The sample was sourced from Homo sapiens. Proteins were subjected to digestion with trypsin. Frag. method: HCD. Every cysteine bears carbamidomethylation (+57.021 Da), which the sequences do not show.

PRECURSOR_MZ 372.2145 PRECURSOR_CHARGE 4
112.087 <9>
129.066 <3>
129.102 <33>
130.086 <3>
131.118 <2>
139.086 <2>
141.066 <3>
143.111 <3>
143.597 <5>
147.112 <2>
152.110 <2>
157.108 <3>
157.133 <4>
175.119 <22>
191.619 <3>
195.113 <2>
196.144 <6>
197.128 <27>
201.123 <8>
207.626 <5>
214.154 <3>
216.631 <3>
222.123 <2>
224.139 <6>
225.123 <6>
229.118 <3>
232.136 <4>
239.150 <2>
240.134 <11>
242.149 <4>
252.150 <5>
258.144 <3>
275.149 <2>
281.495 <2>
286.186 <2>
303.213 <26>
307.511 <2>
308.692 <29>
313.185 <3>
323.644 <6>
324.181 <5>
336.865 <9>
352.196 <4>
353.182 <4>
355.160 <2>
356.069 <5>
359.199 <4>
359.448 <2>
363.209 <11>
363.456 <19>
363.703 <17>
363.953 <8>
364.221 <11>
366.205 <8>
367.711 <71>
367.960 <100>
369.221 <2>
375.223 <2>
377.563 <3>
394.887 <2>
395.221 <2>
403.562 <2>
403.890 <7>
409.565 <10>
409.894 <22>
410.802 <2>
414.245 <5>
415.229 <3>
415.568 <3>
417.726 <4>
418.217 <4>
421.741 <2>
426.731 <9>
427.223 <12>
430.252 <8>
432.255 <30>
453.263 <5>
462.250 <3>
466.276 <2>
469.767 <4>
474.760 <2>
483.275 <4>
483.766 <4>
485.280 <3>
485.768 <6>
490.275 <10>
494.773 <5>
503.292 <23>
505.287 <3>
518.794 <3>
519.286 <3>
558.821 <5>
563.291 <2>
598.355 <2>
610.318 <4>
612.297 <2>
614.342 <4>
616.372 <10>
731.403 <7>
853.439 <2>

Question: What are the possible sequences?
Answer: QLQKEKDLAEKR (confidence 99%)

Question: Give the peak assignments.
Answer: y1 (175.119) | y2 (303.213) | y2++ (152.110) | y3 (432.255) | y3++ (216.631) | y4 (503.292) | y4++ (252.150) | y5 (616.372) | y5++ (308.692) | y6 (731.403) | y6++ (366.205) | y7++ (430.252) | y8++ (494.773) | y9++ (558.821) | y10+++ (415.568) | y11+++ (453.263) | b2 (242.149) | b9+++ (352.196) | y1-H2O (157.108) | y2-NH3 (286.186) | y2-NH3++ (143.597) | y3-H2O (414.245) | y3-NH3 (415.229) | y3-H2O++ (207.626) | y4-H2O (485.280) | y7-NH3++ (421.741) | y8-H2O++ (485.768) | y10-NH3++ (614.342) | b2-H2O (224.139) | b2-NH3 (225.123) | b3-NH3 (353.182) | b5-NH3 (610.318) | b6-H2O++ (369.221) | b7-NH3 (853.439) | b7-H2O++ (426.731) | b7-NH3++ (427.223) | b8-H2O++ (483.275) | b8-NH3++ (483.766) | b9-H2O++ (518.794) | b9-NH3++ (519.286) | a2 (214.154) | precursor-H2O++++ (367.711) | precursor-NH3++++ (367.960) | internal-DL-CO (201.123) | internal-DL (229.118) | internal-KE-H2O (240.134) | internal-KE (258.144) | Imm-R-NH3 (112.087)

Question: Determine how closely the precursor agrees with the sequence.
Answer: The theoretical value, m/z 372.2150, yields a relative error of -1.5 ppm.

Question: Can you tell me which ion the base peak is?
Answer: The signal at m/z 367.960 corresponds to precursor-NH3++++, namely the whole peptide after loss of ammonia.

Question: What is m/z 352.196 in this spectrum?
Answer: m/z 352.196: b9+++, the first 9 residues (QLQKEKDLA), charge 3+.

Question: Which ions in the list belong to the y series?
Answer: y1, y2, y3, y4, y5, y6, y7, y8, y9, y10 and y11.